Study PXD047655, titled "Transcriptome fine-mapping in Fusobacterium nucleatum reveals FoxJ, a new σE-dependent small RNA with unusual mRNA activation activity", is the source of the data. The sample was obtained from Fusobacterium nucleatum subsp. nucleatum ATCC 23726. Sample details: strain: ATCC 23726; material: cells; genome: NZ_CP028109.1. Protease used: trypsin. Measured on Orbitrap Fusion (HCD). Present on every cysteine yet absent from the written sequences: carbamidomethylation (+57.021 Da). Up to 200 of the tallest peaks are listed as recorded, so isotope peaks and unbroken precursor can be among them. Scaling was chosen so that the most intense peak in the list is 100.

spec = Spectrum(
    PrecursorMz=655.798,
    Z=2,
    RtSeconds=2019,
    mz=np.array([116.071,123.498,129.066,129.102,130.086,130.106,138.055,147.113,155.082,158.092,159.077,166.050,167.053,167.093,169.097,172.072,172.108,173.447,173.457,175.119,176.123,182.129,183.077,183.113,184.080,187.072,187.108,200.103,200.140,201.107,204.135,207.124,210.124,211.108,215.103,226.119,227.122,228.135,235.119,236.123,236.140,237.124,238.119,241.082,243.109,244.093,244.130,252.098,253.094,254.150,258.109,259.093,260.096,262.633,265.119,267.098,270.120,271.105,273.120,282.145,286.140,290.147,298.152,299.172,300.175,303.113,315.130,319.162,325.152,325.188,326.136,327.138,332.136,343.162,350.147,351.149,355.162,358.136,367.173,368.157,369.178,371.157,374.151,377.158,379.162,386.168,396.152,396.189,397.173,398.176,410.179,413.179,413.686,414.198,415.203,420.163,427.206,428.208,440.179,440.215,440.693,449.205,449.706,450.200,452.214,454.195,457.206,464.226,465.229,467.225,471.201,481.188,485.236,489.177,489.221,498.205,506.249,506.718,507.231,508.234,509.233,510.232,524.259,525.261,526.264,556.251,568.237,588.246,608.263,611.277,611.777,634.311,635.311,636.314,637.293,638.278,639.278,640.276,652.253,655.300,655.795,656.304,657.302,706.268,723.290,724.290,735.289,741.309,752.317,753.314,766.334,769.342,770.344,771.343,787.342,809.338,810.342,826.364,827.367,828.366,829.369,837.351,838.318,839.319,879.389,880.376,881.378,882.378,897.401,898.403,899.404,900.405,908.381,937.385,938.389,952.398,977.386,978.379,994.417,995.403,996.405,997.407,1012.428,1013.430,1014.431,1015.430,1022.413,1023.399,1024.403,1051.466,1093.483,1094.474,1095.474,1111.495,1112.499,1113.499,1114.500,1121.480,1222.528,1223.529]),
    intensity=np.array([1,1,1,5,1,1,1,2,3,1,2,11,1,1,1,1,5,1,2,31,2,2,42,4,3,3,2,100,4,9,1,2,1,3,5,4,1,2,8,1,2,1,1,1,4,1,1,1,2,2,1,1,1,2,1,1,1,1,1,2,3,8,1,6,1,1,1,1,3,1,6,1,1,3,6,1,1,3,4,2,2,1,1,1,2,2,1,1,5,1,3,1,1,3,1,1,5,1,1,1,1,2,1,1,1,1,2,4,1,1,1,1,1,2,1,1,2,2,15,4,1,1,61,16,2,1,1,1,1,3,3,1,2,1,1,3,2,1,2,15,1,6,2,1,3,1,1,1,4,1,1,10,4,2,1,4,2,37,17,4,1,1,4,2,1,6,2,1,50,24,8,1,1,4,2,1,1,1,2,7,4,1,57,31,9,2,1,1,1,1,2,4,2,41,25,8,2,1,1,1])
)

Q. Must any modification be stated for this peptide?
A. Negative.

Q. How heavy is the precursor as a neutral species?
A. 1309.581 Da, which is the difference m/z − 1.00728 multiplied by 2.

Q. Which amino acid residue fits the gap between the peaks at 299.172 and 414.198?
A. The gap amounts to 115.026; the matching residue is aspartate (D) at residue mass 115.027.

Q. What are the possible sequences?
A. AQVDAGNMPHDR
Posterior probability: 0.99

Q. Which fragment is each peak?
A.
ion	m/z
b2	200.103
y4	524.259
y9	1012.428
y8	897.401
b2-NH3	183.077
y10	1111.495
y7	826.364
y9 iso1	1013.430
y1	175.119
y10 iso1	1112.499
y8 iso1	898.403
y7 iso1	827.367
y4 iso1	525.261
y4-NH3	507.231
y6	769.342
y9 iso2	1014.431
b2 iso1	201.107
internal-PH	235.119
y2	290.147
y10 iso2	1113.499
y8 iso2	899.404
y9-NH3	995.403
internal-PHD	350.147
b3	299.172
y8-NH3	880.376
internal-VD	215.103
a2	172.108
y3	427.206
b4-NH3	397.173
y7-NH3	809.338
y7 iso2	828.366
y6 iso1	770.344
y9-NH3 iso1	996.405
y10-NH3	1094.474
y6-NH3	752.317
y4-NH3 iso1	508.234
internal-QV-CO	200.140
internal-AGN	243.109
y3-NH3	410.179
internal-DAGN	358.136
b2-NH3 iso1	184.080
b4	414.198
internal-DA	187.072
internal-VDA	286.140
y11-H2O^2	611.277
internal-QVD	343.162
y11-H2O^2 iso1	611.777
y10 iso3	1114.500
y8^2	449.205
y8-NH3 iso1	881.378
y9 iso3	1015.430
y10-NH3 iso1	1095.474
internal-QV	228.135
y4 iso2	526.264
internal-VD-CO	187.108
internal-DA-CO	159.077
y9-H2O	994.417
y7-NH3 iso1	810.342
y10-H2O	1093.483
y9^2	506.718
b3-NH3	282.145
internal-PH-CO	207.124
internal-HD	253.094
y4-H2O	506.249
y1 iso1	176.123
y6 iso2	771.343
y8 iso3	900.405
y11-NH3	1222.528
y1-NH3	158.092
internal-MPHD	481.188
internal-AG	129.066
y9-NH3^2	498.205
y8^2 iso1	449.706
y11-NH3 iso1	1223.529
y5-H2O	637.293
y2-NH3	273.120
b4-H2O	396.189
y8-NH3^2	440.693
internal-AGNM	374.151
internal-GNM	303.113
y10^2	556.251
internal-DAG	244.093
y3 iso1	428.208
y6-NH3 iso1	753.314
b5	485.236
y7 iso3	829.369
internal-PH iso1	236.123
internal-GN	172.072
y9-NH3 iso2	997.407
b4-NH3 iso1	398.176
b5-H2O	467.225
y4-NH3 iso2	509.233
b3 iso1	300.175
y8-H2O	879.389
y8-NH3 iso2	882.378
b8	787.342
internal-PHD iso1	351.149
b4 iso1	415.203

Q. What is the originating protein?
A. Electron transfer flavoprotein FAD-binding domain protein (etfA, D5RDU7), residues 304 to 315.

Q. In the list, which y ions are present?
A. y1, y2, y3, y4, y6, y7, y8, y9 and y10.